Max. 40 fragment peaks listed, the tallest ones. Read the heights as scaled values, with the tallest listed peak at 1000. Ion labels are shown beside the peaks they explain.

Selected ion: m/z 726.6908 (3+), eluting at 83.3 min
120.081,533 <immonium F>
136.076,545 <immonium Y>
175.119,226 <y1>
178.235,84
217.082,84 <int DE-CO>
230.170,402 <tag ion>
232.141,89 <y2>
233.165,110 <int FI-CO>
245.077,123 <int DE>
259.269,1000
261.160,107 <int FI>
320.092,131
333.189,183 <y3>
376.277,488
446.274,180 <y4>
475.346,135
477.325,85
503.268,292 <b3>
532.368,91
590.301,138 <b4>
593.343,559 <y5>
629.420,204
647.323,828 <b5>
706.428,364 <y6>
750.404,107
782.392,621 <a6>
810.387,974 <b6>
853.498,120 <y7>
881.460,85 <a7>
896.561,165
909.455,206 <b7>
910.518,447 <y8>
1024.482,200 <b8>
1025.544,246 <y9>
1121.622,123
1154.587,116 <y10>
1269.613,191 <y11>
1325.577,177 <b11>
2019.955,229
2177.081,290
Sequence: (tmt)-TGDSGYVDEDGFIFITGR
Estimated confidence: 99%
PTMs: a TMT 6/10/11-plex tag on the N-terminus; Backbone bonds with an ion: 15 of 17; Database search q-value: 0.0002; Source protein: Putative acyl--CoA ligase YdaB (ydaB, P96575); Measured neutral mass: 2177.051 Da; Order not shown by the fragments: T1-D3

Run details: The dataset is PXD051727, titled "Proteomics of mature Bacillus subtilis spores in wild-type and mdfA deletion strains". This sample is of Bacillus subtilis PY79 origin. Sample conditions: strain: PY79; material: mature spores; extract: high pH reversed-phase peptide fraction; fraction: 2. Proteins were subjected to digestion with trypsin. The experiment used Orbitrap Fusion as its mass spectrometer.